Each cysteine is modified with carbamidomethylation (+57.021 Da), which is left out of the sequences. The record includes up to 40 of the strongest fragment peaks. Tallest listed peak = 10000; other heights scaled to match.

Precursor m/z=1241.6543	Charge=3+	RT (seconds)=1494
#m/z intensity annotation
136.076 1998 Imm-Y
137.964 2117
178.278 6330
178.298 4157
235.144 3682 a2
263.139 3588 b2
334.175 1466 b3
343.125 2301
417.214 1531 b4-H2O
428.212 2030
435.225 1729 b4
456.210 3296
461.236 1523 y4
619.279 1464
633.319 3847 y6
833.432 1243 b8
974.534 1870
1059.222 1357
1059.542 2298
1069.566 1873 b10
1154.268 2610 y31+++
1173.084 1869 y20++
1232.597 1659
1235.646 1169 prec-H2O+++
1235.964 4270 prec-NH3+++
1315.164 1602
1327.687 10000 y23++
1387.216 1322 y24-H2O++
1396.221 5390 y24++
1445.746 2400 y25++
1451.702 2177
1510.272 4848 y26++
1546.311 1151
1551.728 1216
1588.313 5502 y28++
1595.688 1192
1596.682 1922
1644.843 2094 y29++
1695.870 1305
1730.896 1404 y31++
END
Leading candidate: YVATLGVEVHPLVFHTNRGPIKFNVWDTAGQEK
How sure: very likely
Close rivals: none in contention
Share of listed intensity explained: 62% | Backbone bonds with an ion: 11 of 32 | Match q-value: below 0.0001 | Source protein: GTP-binding nuclear protein Ran (Ran, P62827) | Location: 39-71 | Taxon: Mus musculus | Measured neutral mass: 3721.941 Da

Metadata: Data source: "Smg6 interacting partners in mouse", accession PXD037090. Species: Mus musculus. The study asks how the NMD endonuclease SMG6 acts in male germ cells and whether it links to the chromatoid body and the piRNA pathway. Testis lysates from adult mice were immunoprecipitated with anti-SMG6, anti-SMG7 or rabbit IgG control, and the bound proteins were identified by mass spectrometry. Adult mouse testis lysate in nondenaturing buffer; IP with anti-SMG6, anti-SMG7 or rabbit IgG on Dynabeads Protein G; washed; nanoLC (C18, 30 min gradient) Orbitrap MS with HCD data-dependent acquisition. Sample details: material: chromatoid body from testis; genotype: Smg6 germ-cell conditional knockout (Ngn3-Cre); extract: DDX4 immunoprecipitation (chromatoid body isolation). Proteins were cut into peptides with trypsin. Instrument: LTQ Orbitrap Elite (fragmentation by HCD).